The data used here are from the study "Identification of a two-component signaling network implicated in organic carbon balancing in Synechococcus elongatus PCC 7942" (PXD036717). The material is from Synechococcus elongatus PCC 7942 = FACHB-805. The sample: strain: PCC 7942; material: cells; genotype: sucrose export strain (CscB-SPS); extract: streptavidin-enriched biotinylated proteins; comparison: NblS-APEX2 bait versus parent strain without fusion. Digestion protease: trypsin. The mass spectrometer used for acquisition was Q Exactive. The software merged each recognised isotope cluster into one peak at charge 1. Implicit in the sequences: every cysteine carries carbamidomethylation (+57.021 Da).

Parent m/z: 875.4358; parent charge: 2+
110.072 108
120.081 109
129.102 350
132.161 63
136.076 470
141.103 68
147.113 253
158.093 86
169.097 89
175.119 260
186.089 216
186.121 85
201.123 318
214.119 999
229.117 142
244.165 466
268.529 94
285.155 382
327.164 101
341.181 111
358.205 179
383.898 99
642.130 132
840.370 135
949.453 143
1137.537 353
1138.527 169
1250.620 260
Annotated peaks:
- y1, 147.11
- y2, 244.17
- y3, 358.21
- y8, 949.45
- y10, 1137.54
- y11, 1250.62
- b2, 214.12
- b3, 285.16
- y1-H2O, 129.10
- y3-NH3, 341.18
- a2, 186.12
- internal-LS, 201.12
- internal-DL, 229.12
- Imm-Y, 136.08
Peptide: VNASQLSTYEDLANPK (prob. 0.99)
Chemical formula: C75H120N20O28 | Calculated mass: 1748.8581 Da | Matched intensity: 72% | Bond coverage: 8 of 15 | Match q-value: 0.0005 | Protein: Iron deficiency-induced protein A (idiA, Q31L64) | Precursor neutral mass: 1748.857 Da | Residues the ladder does not order: V1-N2, S4-Q5, S7-T8, Y9-A13